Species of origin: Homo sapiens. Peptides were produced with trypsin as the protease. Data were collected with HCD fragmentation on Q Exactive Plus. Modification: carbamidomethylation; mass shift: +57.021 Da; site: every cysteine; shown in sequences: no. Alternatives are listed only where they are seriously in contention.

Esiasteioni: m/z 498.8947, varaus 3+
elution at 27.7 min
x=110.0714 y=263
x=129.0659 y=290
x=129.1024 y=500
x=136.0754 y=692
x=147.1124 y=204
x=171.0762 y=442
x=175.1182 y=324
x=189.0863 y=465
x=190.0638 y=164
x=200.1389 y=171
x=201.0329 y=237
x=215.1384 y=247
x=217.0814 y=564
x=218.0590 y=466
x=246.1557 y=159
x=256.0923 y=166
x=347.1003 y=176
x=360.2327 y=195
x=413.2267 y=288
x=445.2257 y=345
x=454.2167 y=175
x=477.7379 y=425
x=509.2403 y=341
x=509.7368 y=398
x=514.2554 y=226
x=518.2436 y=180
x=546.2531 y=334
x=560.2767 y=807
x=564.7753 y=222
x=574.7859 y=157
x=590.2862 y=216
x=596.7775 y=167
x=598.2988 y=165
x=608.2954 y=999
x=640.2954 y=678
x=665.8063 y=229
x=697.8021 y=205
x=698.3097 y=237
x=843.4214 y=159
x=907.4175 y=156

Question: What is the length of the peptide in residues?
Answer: A total of 13 residues.

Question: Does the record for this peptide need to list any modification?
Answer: Yes, it carries oxidation on M7.

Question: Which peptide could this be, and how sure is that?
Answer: GCEIQGM[+15.9949]LDDKGR
Estimated probability: 0.99

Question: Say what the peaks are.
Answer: 175.12 [y1+] | 190.06 [a2+] | 218.06 [b2+] | 347.10 [b3+] | 360.23 [y3+] | 454.22 [y8++] | 509.24 [y9-H2O++] | 509.74 [y9-NH3++] | 518.24 [y9++] | 574.79 [y10++] | 590.29 [y5+] | 907.42 [y8+]